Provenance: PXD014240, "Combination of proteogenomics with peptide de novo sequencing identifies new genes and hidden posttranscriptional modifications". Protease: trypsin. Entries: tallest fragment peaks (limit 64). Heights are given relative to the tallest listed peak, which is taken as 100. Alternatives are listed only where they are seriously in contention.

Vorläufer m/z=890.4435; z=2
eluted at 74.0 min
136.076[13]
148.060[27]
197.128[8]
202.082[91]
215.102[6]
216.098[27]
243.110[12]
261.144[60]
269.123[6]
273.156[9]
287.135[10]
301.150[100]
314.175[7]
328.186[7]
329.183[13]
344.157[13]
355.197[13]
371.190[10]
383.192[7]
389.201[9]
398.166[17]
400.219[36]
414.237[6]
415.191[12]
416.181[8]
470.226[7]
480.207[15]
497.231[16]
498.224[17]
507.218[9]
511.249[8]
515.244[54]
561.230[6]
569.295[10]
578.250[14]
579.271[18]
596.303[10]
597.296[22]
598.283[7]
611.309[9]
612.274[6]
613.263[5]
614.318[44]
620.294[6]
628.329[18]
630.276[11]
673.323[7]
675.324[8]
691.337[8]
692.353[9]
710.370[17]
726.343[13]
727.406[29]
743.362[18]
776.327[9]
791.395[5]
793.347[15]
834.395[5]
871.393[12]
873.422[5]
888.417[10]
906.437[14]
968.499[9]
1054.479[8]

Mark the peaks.
y1: 148.06
y2: 261.14
y3: 389.20
y6: 675.32
b2: 202.08
b3: 301.15
b4: 400.22
b5: 515.24
b6: 614.32
b7: 727.41
y3-H2O: 371.19
b4-NH3: 383.19
b5-H2O: 497.23
b5-NH3: 498.22
b6-H2O: 596.30
b7-NH3: 710.37
a3: 273.16
internal VD: 215.10
internal TN: 216.10
internal NQ: 243.11
internal QAS-H2O: 269.12
internal QAS: 287.14
internal DVL: 328.19
internal SQL: 329.18
internal TNQ: 344.16
internal TNQA: 415.19
internal YTNQ: 507.22
imm. Y: 136.08

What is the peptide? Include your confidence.
SNVVDVLYTNQASQLE
Probability correct: 0.99

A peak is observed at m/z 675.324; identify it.
mz=675.324; ion=y6; description=the last 6 residues (QASQLE), charge 1+

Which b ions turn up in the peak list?
b2, b3, b4, b5, b6 and b7.